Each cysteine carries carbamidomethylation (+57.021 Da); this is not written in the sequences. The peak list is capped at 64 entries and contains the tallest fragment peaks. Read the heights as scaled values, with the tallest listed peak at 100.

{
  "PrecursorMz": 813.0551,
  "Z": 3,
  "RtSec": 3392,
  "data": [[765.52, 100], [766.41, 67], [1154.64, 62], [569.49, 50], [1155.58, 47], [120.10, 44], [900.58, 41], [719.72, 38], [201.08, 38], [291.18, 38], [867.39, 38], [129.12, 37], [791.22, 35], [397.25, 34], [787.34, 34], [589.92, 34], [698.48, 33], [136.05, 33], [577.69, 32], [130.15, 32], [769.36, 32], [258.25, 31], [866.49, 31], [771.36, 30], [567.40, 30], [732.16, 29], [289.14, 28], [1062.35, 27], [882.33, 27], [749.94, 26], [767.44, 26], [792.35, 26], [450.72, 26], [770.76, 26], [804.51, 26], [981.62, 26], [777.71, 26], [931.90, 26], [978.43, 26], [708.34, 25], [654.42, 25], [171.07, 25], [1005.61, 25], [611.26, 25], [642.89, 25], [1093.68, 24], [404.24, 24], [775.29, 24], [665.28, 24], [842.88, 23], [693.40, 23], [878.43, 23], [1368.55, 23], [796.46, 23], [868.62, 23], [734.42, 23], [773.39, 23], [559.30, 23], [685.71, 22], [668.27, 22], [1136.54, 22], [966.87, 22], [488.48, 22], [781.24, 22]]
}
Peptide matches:
#1 EVADEGDALVAGGVCQTPTYLSGK, 90%
Modified residues: only the fixed ones; Monoisotopic mass: 2436.1479 Da; Protein: Hcy-binding domain-containing protein (A0A913XQT4); Location: 103-126; Precursor neutral mass: 2436.143 Da
Fragment assignments:
* 765.52 = y7
* 1154.64 = y10
* 1155.58 = y10 isotope
* 900.58 = b9
* 719.72 = y14++
* 201.08 = a2
* 291.18 = y3
* 129.12 = y1-H2O
* 397.25 = b4-H2O
* 787.34 = b8
* 136.05 = immonium Y
* 769.36 = y15++ or b8-H2O
* 866.49 = y8
* 567.40 = y5
* 981.62 = b10-H2O
* 777.71 = b16-H2O++
* 404.24 = y4
* 1136.54 = y10-H2O

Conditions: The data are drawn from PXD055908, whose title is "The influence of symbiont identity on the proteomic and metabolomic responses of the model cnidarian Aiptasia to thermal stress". The origin of the sample is Exaiptasia diaphana. Conditions of this sample: material: host tissue fraction (symbionts removed). Enzyme used for proteolysis: trypsin. Instrument: Orbitrap Fusion Lumos, HCD. Low-resolution MS/MS; allow 0.5 m/z on fragment masses.